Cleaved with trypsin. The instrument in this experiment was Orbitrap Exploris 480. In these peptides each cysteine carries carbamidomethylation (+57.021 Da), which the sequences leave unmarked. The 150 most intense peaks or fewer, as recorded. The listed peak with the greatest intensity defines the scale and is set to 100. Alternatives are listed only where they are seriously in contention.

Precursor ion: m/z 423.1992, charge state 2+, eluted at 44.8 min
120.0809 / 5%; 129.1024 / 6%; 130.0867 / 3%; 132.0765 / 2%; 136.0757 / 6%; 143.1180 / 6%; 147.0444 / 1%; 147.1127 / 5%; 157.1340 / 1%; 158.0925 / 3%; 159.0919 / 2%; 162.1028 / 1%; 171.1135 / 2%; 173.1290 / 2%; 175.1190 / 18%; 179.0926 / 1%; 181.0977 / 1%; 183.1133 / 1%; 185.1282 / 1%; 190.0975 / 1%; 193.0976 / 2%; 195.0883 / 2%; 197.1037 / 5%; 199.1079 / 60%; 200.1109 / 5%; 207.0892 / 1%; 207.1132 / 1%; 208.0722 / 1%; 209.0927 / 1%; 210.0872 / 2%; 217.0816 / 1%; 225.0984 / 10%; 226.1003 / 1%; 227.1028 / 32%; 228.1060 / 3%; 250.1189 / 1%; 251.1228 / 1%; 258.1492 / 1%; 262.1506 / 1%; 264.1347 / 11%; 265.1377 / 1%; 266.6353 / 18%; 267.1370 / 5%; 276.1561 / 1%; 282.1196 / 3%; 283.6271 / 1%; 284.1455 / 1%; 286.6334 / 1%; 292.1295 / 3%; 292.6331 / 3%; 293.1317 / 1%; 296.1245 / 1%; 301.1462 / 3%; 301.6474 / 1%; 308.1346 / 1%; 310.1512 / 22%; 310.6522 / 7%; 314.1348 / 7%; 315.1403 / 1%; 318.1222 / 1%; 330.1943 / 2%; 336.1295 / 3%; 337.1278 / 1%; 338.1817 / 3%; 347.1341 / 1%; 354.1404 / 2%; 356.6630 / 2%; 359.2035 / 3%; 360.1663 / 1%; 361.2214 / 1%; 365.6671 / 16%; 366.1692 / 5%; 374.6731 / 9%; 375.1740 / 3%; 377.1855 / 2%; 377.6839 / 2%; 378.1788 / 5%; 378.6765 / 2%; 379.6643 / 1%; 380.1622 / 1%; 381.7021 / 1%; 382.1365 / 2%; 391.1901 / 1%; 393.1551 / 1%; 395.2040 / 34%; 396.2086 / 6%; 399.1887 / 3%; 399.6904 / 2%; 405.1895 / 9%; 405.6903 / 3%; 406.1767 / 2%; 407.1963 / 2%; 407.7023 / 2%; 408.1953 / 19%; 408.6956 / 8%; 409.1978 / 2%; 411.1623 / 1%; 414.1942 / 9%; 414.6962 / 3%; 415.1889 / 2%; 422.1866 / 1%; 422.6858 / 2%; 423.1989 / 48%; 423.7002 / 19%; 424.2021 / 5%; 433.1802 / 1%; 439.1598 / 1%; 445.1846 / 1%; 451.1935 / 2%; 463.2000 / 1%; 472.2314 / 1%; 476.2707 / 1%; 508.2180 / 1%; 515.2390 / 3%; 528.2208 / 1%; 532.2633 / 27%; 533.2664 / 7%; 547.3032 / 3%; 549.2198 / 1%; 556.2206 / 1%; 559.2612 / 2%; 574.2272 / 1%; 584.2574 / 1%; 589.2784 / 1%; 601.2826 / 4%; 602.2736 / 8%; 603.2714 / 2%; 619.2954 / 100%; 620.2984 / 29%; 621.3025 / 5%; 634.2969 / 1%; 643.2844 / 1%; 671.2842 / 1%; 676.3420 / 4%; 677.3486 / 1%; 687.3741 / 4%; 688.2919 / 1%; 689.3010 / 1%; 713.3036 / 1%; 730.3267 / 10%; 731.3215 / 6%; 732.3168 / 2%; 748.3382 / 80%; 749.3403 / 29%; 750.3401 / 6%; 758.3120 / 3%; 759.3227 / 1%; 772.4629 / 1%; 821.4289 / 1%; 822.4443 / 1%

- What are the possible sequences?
  PESHGYR (high, 99%)

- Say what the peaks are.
  y1 = 175.12 | y2 = 338.18 | y3 = 395.20 | y4 = 532.26 | y4++ = 266.64 | y5 = 619.30 | y5++ = 310.15 | y6 = 748.34 | y6++ = 374.67 | b2 = 227.10 | b3 = 314.13 | b4 = 451.19 | b5 = 508.22 | b6 = 671.28 | y1-NH3 = 158.09 | y3-NH3 = 378.18 | y4-NH3 = 515.24 | y5-H2O = 601.28 | y5-NH3 = 602.27 | y5-H2O++ = 301.15 | y6-H2O = 730.33 | y6-H2O++ = 365.67 | b2-H2O = 209.09 | b3-H2O = 296.12 | b4-H2O = 433.18 | a2 = 199.11 | a6 = 643.28 | prec-H2O++ = 414.19 | prec++ = 423.20 | int. HG = 195.09 | int. SH-CO = 197.10 | int. SH-H2O = 207.09 | int. ES = 217.08 | int. SH = 225.10 | int. SHG = 282.12 | int. ESH-H2O = 336.13 | int. ESH = 354.14 | int. ESHG = 411.16 | int. SHGY = 445.18 | immonium Y = 136.08 | a2 isotope = 200.11 | int. SH isotope = 226.10 | b2 isotope = 228.11 | y4++ isotope = 267.14 | y5-H2O++ isotope = 301.65 | y5++ isotope = 310.65 | b3 isotope = 315.14 | y6-H2O++ isotope = 366.17 | y6++ isotope = 375.17 | y3 isotope = 396.21 | prec-H2O++ isotope = 414.70 | prec++ isotope = 423.70 | prec++ 2nd isotope = 424.20 | y4 isotope = 533.27 | y5-NH3 isotope = 603.27 | y5 isotope = 620.30 | y5 2nd isotope = 621.30 | y6 isotope = 749.34 | y6 2nd isotope = 750.34

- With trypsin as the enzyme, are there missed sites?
  None present.